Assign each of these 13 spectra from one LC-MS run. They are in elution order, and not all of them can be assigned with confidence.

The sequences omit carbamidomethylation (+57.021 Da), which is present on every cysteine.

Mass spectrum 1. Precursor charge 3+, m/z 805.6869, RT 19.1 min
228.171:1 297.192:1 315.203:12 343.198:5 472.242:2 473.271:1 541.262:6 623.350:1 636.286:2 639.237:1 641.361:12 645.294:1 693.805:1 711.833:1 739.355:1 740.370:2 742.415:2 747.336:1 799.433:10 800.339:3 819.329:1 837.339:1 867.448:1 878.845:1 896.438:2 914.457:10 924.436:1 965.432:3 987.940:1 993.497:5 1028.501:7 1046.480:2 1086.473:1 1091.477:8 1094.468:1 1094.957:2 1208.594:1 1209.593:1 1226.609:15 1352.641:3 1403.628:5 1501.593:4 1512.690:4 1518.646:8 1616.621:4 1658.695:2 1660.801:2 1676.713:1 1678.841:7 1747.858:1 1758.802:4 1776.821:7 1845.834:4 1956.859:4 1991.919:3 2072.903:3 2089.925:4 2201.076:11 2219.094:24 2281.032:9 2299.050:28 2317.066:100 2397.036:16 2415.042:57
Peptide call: VDESPT(+79.97)KKGS(+79.97)PTNN(+0.98)GTPAGTPAK - probable, 90%
Fragment assignments:
297.19 → y3-H2O
315.20 → y3
473.27 → y5
623.35 → y7-H2O
641.36 → y7
645.29 → b12-H3PO4^2
739.36 → b7-H3PO4
742.42 → y8
799.43 → y9
819.33 → b7-H2O
837.34 → b7
867.45 → b8-H3PO4
878.85 → b16-H2O^2
896.44 → y10-H2O
914.46 → y10
965.43 → b8
1028.50 → y11
1091.48 → b10-H3PO4
1208.59 → y13-H2O
1209.59 → y13-H2O 13C
1226.61 → y13
1352.64 → y15-H3PO4
1403.63 → b13-H3PO4
1501.59 → b13
1518.65 → b14-H3PO4
1616.62 → b14
1676.71 → b16-H3PO4
2415.04 → precursor

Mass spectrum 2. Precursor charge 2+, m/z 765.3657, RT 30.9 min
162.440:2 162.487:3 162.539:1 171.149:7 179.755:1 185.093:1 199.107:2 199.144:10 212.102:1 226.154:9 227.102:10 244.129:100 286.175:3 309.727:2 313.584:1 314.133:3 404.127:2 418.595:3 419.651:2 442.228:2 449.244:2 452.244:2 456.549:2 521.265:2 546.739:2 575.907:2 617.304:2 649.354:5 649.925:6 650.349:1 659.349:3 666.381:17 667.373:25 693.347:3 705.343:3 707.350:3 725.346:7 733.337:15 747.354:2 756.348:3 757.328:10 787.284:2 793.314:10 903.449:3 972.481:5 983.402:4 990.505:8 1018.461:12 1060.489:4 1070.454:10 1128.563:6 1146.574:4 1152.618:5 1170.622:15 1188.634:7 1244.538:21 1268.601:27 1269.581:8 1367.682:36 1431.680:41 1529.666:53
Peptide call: VVSPEPKPSS(+79.97)PTPQ - likely, 75%; VVSPEPKPS(+79.97)SPTPQ - unlikely, 15%
These differ only in where the modification sits.
From protein: Uncharacterized protein LOC113116427 (LOC113116427, A0A6P6R3P4)
Fragment assignments (best match):
171.15 → a2
185.09 → int. SP
199.11 → int. PT
199.14 → b2
226.15 → int. PK
227.10 → y2-NH3
244.13 → y2
286.18 → b3
314.13 → int. SPE
442.23 → y4
452.24 → b9-H2O^2
617.30 → y12-H3PO4^2
793.31 → y7
1018.46 → y9
1146.57 → y11-H3PO4
1269.58 → b12-NH3

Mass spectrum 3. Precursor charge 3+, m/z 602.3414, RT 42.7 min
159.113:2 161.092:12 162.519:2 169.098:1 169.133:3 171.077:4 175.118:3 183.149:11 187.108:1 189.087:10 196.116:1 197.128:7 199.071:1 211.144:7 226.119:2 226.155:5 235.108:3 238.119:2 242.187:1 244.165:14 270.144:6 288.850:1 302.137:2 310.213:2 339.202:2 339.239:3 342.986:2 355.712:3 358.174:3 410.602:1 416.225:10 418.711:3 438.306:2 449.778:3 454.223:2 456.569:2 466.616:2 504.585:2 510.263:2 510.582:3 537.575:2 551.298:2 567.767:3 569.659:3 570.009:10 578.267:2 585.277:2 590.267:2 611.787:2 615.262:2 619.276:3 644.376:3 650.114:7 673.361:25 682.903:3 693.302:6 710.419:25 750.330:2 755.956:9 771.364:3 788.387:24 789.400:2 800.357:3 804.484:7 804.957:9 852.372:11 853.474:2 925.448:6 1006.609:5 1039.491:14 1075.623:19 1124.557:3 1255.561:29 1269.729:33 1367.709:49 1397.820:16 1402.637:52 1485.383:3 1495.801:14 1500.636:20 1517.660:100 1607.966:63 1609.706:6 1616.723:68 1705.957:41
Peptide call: VPIKPPS(+79.97)PAKPQLQPK - confident, 99%
From protein: Synapsin-1 (LOC113054931, A0A6P6KYS6)
Fragment assignments:
169.13 → a2
197.13 → b2
211.14 → b4-NH3^2
226.16 → y2-H2O
244.17 → y2
310.21 → b3
339.20 → int. PQL
339.24 → int. PIK
355.71 → y6^2
438.31 → b4
710.42 → y6
755.96 → y14-H3PO4^2
804.48 → y15-H3PO4^2
804.96 → y14^2
853.47 → y15^2
1006.61 → y9
1075.62 → y10-H3PO4
1269.73 → y12-H3PO4
1367.71 → y12
1397.82 → y13-H3PO4
1495.80 → y13
1607.97 → y15-H3PO4
1705.96 → y15

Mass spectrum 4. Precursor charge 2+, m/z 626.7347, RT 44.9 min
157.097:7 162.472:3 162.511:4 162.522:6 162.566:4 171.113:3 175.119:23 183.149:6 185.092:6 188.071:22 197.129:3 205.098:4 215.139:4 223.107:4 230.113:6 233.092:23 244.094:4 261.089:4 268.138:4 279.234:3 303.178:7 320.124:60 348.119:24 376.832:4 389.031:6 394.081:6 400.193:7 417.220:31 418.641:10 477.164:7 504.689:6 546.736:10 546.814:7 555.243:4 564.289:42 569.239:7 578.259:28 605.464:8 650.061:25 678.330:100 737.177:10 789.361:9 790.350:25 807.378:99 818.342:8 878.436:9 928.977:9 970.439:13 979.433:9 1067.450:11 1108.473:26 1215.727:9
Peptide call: DS(+79.97)YENFNQR - confident, 99%
Cleavage: one end was not made by the enzyme
Fragment assignments:
175.12 → y1
244.09 → int. EN
303.18 → y2
348.12 → b3-H3PO4
400.19 → y3-NH3
417.22 → y3
477.16 → b4-H3PO4
564.29 → y4
678.33 → y5
789.36 → y6-H2O
790.35 → y6-NH3
807.38 → y6
970.44 → y7

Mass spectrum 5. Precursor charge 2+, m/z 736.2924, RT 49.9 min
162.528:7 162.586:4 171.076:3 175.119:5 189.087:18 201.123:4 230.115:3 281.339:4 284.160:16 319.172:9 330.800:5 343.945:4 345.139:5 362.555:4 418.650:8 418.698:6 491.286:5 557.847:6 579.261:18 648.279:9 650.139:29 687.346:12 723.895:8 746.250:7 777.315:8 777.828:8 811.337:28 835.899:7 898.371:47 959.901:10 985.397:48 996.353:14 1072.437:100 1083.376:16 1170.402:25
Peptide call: TSLSSSYS(+79.97)MEGSR - confident, 98%
From protein: Protein NDRG2 (LOC113041674, A0A6P6J6Y2); Cleavage: one end was not made by the enzyme
Fragment assignments:
171.08 → b2-H2O
175.12 → y1
189.09 → b2
201.12 → int. SL
284.16 → b3-H2O
319.17 → y3
579.26 → y5
648.28 → y6-H3PO4
746.25 → y6
811.34 → y7-H3PO4
898.37 → y8-H3PO4
985.40 → y9-H3PO4
996.35 → y8
1072.44 → y10-H3PO4
1083.38 → y9
1170.40 → y10

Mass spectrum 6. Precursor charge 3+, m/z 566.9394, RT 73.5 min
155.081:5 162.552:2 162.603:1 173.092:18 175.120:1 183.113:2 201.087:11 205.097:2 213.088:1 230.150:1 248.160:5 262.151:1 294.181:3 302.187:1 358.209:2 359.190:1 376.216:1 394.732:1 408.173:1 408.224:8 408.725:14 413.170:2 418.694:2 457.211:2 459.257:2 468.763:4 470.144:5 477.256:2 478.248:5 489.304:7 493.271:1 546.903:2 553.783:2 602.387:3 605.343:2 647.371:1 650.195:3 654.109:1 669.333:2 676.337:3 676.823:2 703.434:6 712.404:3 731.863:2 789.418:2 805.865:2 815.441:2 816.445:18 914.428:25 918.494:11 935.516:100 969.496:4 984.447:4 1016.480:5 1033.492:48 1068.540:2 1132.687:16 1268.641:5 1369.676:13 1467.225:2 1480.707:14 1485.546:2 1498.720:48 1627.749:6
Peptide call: AEETAEVDETLLQTK and a sodium ion in place of a proton (+21.982 Da), position not fixed by the fragments - probable, 90%
From protein: Microtubule-associated protein 1B-like (LOC113049537, A0A6P6K7B5)
Fragment assignments:
173.09 → a2
201.09 → b2
230.15 → y2-H2O
248.16 → y2
358.21 → y3-H2O
359.19 → y3-NH3
376.22 → y3
408.22 → y7-NH3^2
413.17 → b4-H2O
489.30 → y4
602.39 → y5
676.34 → y12-H2O^2
676.82 → y12-NH3^2
703.43 → y6
805.87 → y14-NH3^2
815.44 → y7-NH3
969.50 → y8
1068.54 → y9
1268.64 → y11
1369.68 → y12
1480.71 → y13-H2O
1498.72 → y13
1627.75 → y14

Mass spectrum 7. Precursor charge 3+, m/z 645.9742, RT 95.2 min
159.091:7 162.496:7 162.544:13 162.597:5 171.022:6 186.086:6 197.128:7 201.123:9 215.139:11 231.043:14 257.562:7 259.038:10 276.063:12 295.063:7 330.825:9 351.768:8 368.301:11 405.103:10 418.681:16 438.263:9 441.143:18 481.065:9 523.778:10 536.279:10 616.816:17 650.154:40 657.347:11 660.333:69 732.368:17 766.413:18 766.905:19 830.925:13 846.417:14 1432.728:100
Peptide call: CN(+0.98)EVISWLDKNQTAEK - likely, 70%; another sequence or form - unlikely, 30%
Fragment assignments:
159.09 → W immonium
201.12 → int. IS
259.04 → b2-NH3
276.06 → b2
405.10 → b3
523.78 → y9^2
616.82 → y10^2
660.33 → y11^2
766.41 → y13^2
830.93 → y14^2
1432.73 → y12

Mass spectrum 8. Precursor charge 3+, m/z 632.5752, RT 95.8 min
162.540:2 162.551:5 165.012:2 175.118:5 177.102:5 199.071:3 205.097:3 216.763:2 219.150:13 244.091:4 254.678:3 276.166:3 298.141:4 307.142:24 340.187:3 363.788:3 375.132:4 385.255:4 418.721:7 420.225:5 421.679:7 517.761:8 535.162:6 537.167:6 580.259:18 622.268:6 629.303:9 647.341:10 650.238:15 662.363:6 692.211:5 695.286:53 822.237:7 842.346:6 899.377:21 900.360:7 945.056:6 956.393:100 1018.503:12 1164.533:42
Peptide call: N(+0.98)GAM(+15.99)CSDSVGGFDCICK with an M+1 precursor - probable, 90%
From protein: Venom prothrombin activator porpharin-D-like (LOC113046773, A0A6P6JV63)
Fragment assignments:
177.10 → int. GF-CO
205.10 → int. GF
244.09 → b3
307.14 → y2
420.23 → y3
421.68 → y6^2
580.26 → y4
695.29 → y5
822.24 → b8-H2O
842.35 → y6
899.38 → y7
956.39 → y8

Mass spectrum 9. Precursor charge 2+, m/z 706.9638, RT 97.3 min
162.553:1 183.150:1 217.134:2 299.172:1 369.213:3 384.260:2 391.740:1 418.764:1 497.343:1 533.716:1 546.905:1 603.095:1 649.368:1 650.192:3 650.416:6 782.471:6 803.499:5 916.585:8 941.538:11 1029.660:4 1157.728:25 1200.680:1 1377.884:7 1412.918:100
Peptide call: LK(+14.02)GAILTTLLVTR - possible, 40%; another sequence or form - possible, 60%
Fragment assignments:
384.26 → b4
497.34 → b5
650.42 → y12^2
803.50 → y7
916.59 → y8
1029.66 → y9
1157.73 → y11
1412.92 → precursor

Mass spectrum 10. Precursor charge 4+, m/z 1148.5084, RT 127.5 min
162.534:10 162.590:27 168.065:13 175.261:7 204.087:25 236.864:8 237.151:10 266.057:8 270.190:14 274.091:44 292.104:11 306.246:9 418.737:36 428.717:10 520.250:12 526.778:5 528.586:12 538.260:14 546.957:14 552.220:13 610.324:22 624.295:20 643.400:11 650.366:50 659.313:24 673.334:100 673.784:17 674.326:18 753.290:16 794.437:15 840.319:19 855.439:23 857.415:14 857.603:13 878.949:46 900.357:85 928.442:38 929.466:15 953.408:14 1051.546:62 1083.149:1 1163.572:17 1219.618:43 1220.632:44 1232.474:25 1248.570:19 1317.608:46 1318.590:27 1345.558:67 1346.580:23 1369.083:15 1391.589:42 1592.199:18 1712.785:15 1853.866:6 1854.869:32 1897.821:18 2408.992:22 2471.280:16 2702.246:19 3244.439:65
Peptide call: RLS(+79.97)DSNFMSNLPN(+0.98)GYM(+15.99)SDLQRPDPPQQSPAPVLS(+79.97)PGSQER with an M+1 precursor - likely, 80%; another sequence or form - unlikely, 20%
Fragment assignments:
270.19 → b2
538.26 → int. PPQQS
552.22 → b4
610.32 → y12-H3PO4^2
624.30 → b11-H3PO4^2
659.31 → y12^2
753.29 → b6
840.32 → y7
855.44 → y8-H3PO4
878.95 → y17-H3PO4^2
900.36 → b7
953.41 → y8
1051.55 → y10-H3PO4
1232.47 → b10
1317.61 → y12
1345.56 → b11
1854.87 → y17

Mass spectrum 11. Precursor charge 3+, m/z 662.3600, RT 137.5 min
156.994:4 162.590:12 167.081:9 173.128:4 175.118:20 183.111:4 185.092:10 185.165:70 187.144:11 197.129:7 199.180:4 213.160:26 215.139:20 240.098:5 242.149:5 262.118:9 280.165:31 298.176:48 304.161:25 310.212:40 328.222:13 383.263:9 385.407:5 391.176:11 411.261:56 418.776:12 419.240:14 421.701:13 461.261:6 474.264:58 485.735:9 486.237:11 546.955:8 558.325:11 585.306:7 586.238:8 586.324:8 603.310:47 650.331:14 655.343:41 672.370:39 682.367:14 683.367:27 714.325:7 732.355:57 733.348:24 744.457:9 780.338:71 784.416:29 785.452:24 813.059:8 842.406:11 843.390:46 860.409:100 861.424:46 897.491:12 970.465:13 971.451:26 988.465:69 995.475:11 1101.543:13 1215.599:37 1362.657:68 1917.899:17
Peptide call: IVPSLLFNLQQEEGVE(+14.02)R - possible, 45%; IVPSLLFNLQQEE(+14.02)GVER - unlikely, 10%; another sequence or form - possible, 45%
These differ only in where the modification sits.
Fragment assignments (best match):
167.08 → int. PS-H2O
175.12 → y1
185.09 → int. PS
185.17 → a2
197.13 → int. VP
213.16 → b2
242.15 → int. LQ
262.12 → int. FN
280.17 → int. PSL-H2O
298.18 → int. PSL
310.21 → b3
411.26 → int. PSLL
421.70 → y7-H2O^2
474.26 → y4
485.74 → y8-H2O^2
558.33 → int. PSLLF
585.31 → y5-H2O
603.31 → y5
672.37 → int. PSLLFN
732.36 → y6
842.41 → y7-H2O
843.39 → y7-NH3
860.41 → y7
970.47 → y8-H2O
971.45 → y8-NH3
988.47 → y8
1101.54 → y9
1215.60 → y10
1362.66 → y11

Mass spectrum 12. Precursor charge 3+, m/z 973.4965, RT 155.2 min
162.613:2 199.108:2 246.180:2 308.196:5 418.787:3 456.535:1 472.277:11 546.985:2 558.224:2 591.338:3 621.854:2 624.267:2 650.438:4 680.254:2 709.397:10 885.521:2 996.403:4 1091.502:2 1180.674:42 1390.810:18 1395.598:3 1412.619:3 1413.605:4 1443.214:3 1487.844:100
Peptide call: TPS(+79.97)PSFELGLSSFPPLPGAAGNLKPEVK with an M+1 precursor - likely, 65%; TPSPS(+79.97)FELGLSSFPPLPGAAGNLKPEVK with an M+1 precursor - unlikely, 15%; another sequence or form - unlikely, 20%
These differ only in where the modification sits.
Fragment assignments (best match):
199.11 → b2
246.18 → y2
308.20 → int. PPL
472.28 → y4
996.40 → b9
1091.50 → b10-H2O
1180.67 → y12
1390.81 → y14
1412.62 → b13-H2O
1487.84 → y15

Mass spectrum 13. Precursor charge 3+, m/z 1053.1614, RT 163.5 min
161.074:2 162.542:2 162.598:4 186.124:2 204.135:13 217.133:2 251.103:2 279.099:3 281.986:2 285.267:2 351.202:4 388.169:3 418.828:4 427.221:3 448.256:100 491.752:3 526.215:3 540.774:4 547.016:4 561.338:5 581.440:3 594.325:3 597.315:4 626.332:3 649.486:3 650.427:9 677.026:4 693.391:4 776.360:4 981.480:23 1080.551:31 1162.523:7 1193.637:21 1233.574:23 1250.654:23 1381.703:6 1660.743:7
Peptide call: LPTPNAVCQVIGMYDYTAQNDDELPFGK with an M+1 precursor - probable, 90%
From protein: Intersectin-1-like isoform X1 (LOC113067293, A0A6P6MFN3)
Fragment assignments:
186.12 → y2-H2O
204.14 → y2
251.10 → int. YD-CO
279.10 → int. YD
351.20 → y3
448.26 → y4
561.34 → y5
594.33 → b6
693.39 → b7
981.48 → b9
1080.55 → b10
1193.64 → b11
1233.57 → y11
1250.65 → b12
1381.70 → b13

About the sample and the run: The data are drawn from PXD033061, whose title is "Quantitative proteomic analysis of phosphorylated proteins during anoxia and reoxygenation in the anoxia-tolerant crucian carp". Sample source (organism): Carassius carassius. Conditions of this sample: material: brain; extract: phosphopeptides (TiO2 enrichment). Enzymatic digestion was performed using trypsin. The experiment used Q Exactive as its mass spectrometer.